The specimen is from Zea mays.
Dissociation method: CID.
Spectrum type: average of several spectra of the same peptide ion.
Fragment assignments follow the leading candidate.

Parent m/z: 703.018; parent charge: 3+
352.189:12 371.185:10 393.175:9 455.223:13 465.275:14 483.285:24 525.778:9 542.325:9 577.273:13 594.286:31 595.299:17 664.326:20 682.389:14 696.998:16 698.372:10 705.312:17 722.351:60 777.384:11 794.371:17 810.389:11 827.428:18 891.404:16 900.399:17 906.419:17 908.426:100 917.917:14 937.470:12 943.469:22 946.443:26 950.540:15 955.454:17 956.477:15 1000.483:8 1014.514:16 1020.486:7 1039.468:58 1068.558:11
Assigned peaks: {"y4": 594.29, "y5": 722.35, "y6": 908.43, "y7": 1039.47, "y10²⁺": 705.31, "b4": 483.29, "b6": 698.37, "b7": 827.43, "b8": 955.45, "b9": 1068.56, "y4-NH3": 577.27, "y6-NH3": 891.40, "b3-H2O": 352.19, "b4-H2O": 465.28, "b7-NH3": 810.39, "b8-H2O": 937.47, "precursor-H2O³⁺": 697.00, "int EQI": 371.19, "y4 isotope": 595.30}
Proposed peptides:
  QQLLSQEQIMWQQYQR [secure, 99%]
PTMs: none